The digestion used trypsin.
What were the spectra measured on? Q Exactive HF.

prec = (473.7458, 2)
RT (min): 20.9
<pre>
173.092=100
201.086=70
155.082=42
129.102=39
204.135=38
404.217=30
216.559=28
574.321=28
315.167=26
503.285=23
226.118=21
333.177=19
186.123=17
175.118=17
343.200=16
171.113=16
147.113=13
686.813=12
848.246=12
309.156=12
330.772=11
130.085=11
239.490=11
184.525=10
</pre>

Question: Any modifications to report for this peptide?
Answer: The answer is no.

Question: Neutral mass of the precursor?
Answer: Result 945.477 Da; calc: (m/z − 1.00728) × 2.

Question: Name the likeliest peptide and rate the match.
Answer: AEATAVAEGK
Confidence in the match: almost certain, 99%

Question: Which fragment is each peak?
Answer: 147.113 y1, 204.135 y2, 333.177 y3, 404.217 y4, 503.285 y5, 574.321 y6, 201.086 b2, 129.102 y1-H2O, 130.085 y1-NH3, 186.123 y2-H2O, 315.167 y3-H2O, 173.092 a2, 171.113 AV internal, 343.200 ATAV internal

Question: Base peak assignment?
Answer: The ion a2 gives the peak at m/z 173.092; it corresponds to the first 2 residues (AE), charge 1+, minus CO.

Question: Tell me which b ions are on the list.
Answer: b2.

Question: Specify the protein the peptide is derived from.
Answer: 60S ribosomal protein L7A (ABL_07931, A0A100IQ27, Aspergillus niger), residues 296 to 305; it is shared, with other genes numbering 6.